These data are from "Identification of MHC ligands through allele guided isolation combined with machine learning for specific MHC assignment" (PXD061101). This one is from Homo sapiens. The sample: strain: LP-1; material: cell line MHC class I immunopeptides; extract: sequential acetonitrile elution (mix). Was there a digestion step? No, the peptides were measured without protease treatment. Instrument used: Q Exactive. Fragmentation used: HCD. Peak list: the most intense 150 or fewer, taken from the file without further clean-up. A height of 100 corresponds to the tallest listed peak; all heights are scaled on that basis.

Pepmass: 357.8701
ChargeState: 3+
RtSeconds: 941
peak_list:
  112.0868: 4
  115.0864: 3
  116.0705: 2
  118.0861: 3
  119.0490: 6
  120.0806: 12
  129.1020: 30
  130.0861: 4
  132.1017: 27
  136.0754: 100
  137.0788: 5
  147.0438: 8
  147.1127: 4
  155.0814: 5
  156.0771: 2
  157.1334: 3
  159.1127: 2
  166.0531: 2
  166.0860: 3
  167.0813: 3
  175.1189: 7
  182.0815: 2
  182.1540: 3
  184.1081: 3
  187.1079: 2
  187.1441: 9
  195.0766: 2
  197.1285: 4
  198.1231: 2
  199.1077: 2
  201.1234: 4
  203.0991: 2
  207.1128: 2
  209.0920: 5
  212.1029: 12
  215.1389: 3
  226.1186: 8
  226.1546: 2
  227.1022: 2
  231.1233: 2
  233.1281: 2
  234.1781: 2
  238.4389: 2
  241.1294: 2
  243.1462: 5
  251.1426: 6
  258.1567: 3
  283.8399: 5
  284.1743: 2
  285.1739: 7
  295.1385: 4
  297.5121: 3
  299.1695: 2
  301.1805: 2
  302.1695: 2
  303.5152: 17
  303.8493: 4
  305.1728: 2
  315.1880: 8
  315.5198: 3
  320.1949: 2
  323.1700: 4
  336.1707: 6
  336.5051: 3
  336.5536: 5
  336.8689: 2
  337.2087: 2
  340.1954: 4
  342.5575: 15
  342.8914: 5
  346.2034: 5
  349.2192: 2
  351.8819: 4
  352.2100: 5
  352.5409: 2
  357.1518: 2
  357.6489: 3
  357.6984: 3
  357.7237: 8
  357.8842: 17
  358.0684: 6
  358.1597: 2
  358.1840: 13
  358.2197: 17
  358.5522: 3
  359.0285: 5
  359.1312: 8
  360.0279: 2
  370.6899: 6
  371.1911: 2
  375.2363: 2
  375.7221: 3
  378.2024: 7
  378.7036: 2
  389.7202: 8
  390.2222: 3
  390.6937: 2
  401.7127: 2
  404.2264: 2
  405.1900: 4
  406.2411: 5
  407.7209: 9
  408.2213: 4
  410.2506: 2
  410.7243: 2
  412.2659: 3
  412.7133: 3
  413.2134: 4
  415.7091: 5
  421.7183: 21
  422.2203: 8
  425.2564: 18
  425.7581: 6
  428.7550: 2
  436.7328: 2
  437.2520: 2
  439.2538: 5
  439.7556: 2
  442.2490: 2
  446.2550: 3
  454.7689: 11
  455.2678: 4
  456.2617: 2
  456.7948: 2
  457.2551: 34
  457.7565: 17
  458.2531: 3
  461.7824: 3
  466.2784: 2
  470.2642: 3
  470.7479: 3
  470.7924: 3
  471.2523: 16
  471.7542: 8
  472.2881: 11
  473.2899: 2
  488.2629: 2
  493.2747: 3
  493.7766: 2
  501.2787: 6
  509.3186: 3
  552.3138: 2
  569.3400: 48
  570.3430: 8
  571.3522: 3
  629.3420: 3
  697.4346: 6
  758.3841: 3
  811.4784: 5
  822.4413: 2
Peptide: YPNKPPTVR
Confidence: 99%
PTMs: none; Formula: C49H78N14O13; Calculated mass: 1070.5873 Da; Precursor mass error: +1.1 ppm; Share of listed intensity explained: 28%; Cleavages seen: 7 of 8; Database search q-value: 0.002; Stretches of unproven order: T7-V8
Assignments: 175.1189 -> y_1; 375.2363 -> y_3; 472.2881 -> y_4; 569.3400 -> y_5; 285.1739 -> y_5^2+; 697.4346 -> y_6; 349.2192 -> y_6^2+; 811.4784 -> y_7; 406.2411 -> y_7^2+; 454.7689 -> y_8^2+; 303.5152 -> y_8^3+; 552.3138 -> y_5-NH3; 446.2550 -> y_8-NH3^2+; 233.1281 -> a_2; 340.1954 -> int(PNK); 437.2520 -> int(PNKP); 112.0868 -> immonium R-NH3; 136.0754 -> immonium Y; 137.0788 -> immonium Y isotope; 303.8493 -> y_8^3+ isotope; 455.2678 -> y_8^2+ isotope; 473.2899 -> y_4 isotope; 570.3430 -> y_5 isotope